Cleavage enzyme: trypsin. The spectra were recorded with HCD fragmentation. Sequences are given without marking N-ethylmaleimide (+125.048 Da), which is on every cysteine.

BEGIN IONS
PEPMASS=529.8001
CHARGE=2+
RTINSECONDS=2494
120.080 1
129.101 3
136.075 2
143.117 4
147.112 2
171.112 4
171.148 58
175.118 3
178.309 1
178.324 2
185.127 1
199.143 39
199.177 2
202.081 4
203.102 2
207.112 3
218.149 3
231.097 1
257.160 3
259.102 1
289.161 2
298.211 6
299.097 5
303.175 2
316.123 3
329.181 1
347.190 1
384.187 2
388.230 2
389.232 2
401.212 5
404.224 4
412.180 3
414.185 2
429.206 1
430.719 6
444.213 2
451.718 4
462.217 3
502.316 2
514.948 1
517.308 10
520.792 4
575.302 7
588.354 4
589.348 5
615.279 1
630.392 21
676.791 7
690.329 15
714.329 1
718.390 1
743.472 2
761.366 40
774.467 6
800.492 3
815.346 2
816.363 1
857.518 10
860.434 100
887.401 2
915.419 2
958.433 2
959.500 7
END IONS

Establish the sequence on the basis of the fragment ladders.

The precursor is at m/z 529.8001, its charge is 2+, and its neutral mass is 1057.586 Da.

From the C-terminus, the y series, with water plus one proton (19.018) as its origin:
y1 175.118: +156.100 = R
y ion 303.175: +128.057 = perhaps Q, or A + G (order unknown)
y ion 404.224: +101.049 = T
y ion 517.308: +113.084 = L/I
y ion 630.392: +113.084 = L/I
y ion 743.472: +113.080 = L/I
y ion 800.492: +57.020 = G
y ion 857.518: +57.026 = G
From the last y ion to the whole peptide (MH+): 201.07 = perhaps N + S (order unknown)

b ladder (N-terminus first), start = proton (1.007):
b2 202.081: +201.074 = perhaps N + S (order unknown)
b3 259.102: +57.021 = G
b4 316.123: +57.021 = G
b5 429.206: +113.083 = L/I

The steps fix <gap 201.074>GGLLLT<gap 128.057>R, where a mass stands for residues that they leave open. L is written for L/I.

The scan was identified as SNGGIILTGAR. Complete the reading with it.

201.074 = SN (calculated 201.075)
128.057 = GA (calculated 128.059)
The whole peptide comes to 1057.588 Da, against 1057.586 measured.

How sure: firm, 99%
Marked peaks: 630.392 y6, 517.308 y5, 857.518 y9, 299.097 b4-NH3, 401.212 a5, 404.224 y4, 202.081 b2, 520.792 precursor-H2O++, 412.180 b5-NH3, 175.118 y1, 800.492 y8, 316.123 b4, 743.472 y7, 303.175 y3, 259.102 b3, 429.206 b5